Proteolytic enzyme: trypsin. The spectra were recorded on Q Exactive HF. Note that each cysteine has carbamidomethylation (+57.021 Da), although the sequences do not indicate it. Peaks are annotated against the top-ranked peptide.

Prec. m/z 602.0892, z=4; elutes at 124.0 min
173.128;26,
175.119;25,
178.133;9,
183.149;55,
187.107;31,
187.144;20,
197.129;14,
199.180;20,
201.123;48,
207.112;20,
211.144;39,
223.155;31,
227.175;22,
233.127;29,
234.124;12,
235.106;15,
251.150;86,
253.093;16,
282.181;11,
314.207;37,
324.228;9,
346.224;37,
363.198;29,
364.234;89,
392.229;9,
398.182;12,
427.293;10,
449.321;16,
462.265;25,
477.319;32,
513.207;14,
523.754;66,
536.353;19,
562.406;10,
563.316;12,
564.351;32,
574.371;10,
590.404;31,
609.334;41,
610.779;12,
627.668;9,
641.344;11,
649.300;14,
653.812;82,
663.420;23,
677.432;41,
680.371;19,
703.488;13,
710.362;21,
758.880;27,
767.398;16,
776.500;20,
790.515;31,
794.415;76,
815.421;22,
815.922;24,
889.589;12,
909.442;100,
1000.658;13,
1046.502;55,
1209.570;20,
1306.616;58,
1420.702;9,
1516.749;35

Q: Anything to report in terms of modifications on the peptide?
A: No modification to report.

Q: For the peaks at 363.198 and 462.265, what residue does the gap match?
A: Gap of 99.067 observed, consistent with residue mass 99.068 for valine (V).

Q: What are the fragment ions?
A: 173.128 SL-CO internal, 175.119 y1, 183.149 LP-CO internal, 187.107 b2, 199.180 LL-CO internal, 201.123 SL internal, 211.144 LP internal, 223.155 LH-CO internal, 227.175 LL internal, 251.150 LH internal, 253.093 HD internal, 282.181 b3-H2O, 314.207 SLL internal, 324.228 LLP internal, 363.198 y3, 364.234 LLH internal, 398.182 PYH internal, 427.293 SLLL internal, 462.265 y4, 477.319 LLLH internal, 513.207 PYHD internal, 523.754 y9++, 609.334 y5, 653.812 y11++, 663.420 b6, 680.371 y6, 758.880 y13++, 776.500 b7, 794.415 y7, 815.421 y14++, 815.922 y14++ iso1, 889.589 b8, 909.442 y8, 1046.502 y9, 1209.570 y10, 1306.616 y11, 1516.749 y13

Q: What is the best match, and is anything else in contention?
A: VSLLLHLLPLPYHDNAFVTSR 99%

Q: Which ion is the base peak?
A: The peak at m/z 909.442 is the ion y8, which here means the last 8 residues (DNAFVTSR), charge 1+.